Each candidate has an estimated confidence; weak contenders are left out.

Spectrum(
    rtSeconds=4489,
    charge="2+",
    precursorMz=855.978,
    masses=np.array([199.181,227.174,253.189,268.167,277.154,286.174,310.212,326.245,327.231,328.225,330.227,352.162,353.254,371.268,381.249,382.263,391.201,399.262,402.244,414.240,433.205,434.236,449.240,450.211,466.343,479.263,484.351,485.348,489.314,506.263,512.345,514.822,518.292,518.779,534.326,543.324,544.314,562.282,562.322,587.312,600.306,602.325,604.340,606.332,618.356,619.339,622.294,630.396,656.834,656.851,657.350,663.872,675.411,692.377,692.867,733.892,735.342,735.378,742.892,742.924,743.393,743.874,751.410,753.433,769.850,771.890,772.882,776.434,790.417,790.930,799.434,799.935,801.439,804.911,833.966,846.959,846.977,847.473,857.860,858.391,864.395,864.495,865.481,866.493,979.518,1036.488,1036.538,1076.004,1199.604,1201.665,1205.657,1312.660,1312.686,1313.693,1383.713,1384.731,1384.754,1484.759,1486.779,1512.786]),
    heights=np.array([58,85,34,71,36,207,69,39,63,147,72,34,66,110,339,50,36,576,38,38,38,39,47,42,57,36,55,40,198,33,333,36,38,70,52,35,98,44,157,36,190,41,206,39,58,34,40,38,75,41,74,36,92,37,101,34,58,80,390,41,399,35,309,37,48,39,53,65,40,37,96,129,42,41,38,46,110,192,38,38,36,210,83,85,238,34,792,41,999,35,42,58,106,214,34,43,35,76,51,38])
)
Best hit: ILTAIYGDIFDVSKR
Probability: 0.99
Could also be: n/a
Theoretical neutral mass: 1709.9352 Da; Backbone bonds with an ion: 11 of 14; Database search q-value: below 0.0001; From protein: Cytochrome b5 heme-binding domain-containing protein (XAT740_LOCUS5882, A0A813WPU9); Location: 95-109
Annotated peaks: a(2) (199.181) | b(2) (227.174) | LTA-H2O internal (268.167) | IY internal (277.154) | LTA internal (286.174) | b(3)-H2O (310.212) | b(3) (328.225) | a(4) (371.268) | b(4)-H2O (381.249) | b(4) (399.262) | GDIF internal (433.205) | TAIY internal (449.240) | a(5) (484.351) | y(4) (489.314) | b(5) (512.345) | y(9)(2+) (518.779) | y(5)-NH3 (587.312) | y(10)(2+) (600.306) | y(5) (604.340) | y(11)(2+) (656.851) | b(6) (675.411) | y(12)(2+) (692.377) | y(13)-H2O(2+) (733.892) | y(13)(2+) (742.892) | y(13)(2+) isotope (743.393) | y(6) (751.410) | y(14)-H2O(2+) (790.417) | y(14)-NH3(2+) (790.930) | y(14)(2+) (799.434) | y(14)(2+) isotope (799.935) | precursor-H2O(2+) (846.977) | b(8) (847.473) | y(7) (864.495) | y(8) (979.518) | y(9) (1036.538) | y(10) (1199.604) | y(11) (1312.686) | y(12) (1383.713) | y(13) (1484.759)

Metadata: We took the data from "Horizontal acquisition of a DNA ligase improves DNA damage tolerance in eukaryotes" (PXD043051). The biological source of the sample is Adineta vaga. Sample conditions: material: whole animal soluble protein extract. enzyme=trypsin. Spectra from timsTOF Pro.